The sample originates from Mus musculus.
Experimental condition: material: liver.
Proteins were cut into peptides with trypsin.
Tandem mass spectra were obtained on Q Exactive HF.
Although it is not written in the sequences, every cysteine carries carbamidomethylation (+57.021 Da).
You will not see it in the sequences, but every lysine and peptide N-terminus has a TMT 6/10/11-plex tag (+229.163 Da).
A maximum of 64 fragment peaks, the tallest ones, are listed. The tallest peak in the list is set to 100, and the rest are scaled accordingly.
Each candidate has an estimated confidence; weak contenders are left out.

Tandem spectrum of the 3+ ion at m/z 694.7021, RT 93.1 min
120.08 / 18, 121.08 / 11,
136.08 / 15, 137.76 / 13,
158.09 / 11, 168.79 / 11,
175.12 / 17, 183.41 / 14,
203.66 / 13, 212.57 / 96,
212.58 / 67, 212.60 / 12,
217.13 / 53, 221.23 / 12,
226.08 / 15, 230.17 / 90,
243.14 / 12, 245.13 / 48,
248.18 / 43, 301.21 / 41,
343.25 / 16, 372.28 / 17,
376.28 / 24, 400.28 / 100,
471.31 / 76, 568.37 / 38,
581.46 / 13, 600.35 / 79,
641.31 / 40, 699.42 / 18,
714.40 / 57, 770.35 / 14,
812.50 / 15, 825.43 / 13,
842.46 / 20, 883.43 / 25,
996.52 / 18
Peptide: AVAENQPFLIEAMTYR
Confidence: 0.99
Error: +1.3 ppm | Source protein: 2-oxoisovalerate dehydrogenase subunit alpha, mitochondrial (Bckdha, P50136) | Residues: 314-329
Fragment annotation: 120.08 is Imm-F | 136.08 is Imm-Y | 158.09 is y1-NH3 | 175.12 is y1 | 217.13 is PF-CO internal | 230.17 is whole tag | 243.14 is IE internal | 245.13 is PF internal | 301.21 is b1 | 372.28 is a2 | 400.28 is b2 | 471.31 is b3 | 600.35 is b4 | 641.31 is y5 | 714.40 is b5 | 770.35 is y6 | 825.43 is b6-NH3 | 842.46 is b6 | 883.43 is y7 | 996.52 is y8